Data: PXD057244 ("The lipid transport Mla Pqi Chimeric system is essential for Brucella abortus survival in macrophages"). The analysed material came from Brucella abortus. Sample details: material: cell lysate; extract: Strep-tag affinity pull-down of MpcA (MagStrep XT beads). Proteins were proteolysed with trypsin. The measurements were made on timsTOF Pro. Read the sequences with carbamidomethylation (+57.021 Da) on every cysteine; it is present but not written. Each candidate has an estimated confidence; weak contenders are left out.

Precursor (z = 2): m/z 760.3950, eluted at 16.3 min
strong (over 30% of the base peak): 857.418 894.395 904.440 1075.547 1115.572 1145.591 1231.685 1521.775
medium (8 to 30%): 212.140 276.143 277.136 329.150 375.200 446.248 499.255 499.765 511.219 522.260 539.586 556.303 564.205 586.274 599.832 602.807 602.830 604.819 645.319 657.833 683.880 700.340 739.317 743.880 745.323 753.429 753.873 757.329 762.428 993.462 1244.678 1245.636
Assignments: 212.140 b2-CH4SO, 276.143 b2, 375.200 b3, 446.248 b4, 556.303 y6-H2O, 586.274 b13-H2O^2, 857.418 b9-H2O, 904.440 y10, 1145.591 y13, 1244.678 y14
ID: M[Oxidation]KVAVAGDSAGEGLAK
Reliability: good
Competing matches: nothing close
Mods: oxidation on M1; Calculated mass: 1518.7712 Da; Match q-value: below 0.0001; Species: Brucella abortus